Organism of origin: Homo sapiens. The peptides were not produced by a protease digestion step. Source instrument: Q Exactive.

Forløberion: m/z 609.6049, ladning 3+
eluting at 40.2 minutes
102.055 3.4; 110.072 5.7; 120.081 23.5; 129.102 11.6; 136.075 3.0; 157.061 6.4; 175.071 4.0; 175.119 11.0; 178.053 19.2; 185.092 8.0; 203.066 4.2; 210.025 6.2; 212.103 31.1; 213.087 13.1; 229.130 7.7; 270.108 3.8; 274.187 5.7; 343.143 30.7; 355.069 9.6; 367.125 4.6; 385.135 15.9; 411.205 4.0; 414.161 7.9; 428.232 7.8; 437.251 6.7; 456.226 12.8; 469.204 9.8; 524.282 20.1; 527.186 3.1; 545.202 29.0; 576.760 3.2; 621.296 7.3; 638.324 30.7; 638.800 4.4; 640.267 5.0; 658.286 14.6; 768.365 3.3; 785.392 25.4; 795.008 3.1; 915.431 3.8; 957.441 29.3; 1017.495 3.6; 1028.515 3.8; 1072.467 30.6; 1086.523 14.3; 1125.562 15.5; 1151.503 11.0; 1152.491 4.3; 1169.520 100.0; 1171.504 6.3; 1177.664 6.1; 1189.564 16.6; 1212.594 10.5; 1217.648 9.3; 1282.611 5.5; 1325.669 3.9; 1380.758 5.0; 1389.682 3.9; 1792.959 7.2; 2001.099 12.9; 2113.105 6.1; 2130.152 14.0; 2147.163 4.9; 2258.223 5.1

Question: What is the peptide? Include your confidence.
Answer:
- SDPNMIPDGDFNSYVR 0.99

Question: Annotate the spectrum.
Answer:
mz,ion
175.119,y1
274.187,y2
437.251,y3
524.282,y4
638.324,y5
785.392,y6
957.441,y8
1072.467,y9
1169.520,y10
1282.611,y11
203.066,b2
414.161,b4
545.202,b5
658.286,b6
621.296,y5-NH3
768.365,y6-NH3
1151.503,y10-H2O
1152.491,y10-NH3
527.186,b5-H2O
175.071,a2
185.092,int. DP-CO
212.103,int. PN
213.087,int. DP
270.108,int. PDG
343.143,int. PNM
385.135,int. PDGD
456.226,int. PNMI
120.081,F immonium
136.075,Y immonium

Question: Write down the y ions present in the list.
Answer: y1, y2, y3, y4, y5, y6, y8, y9, y10 and y11.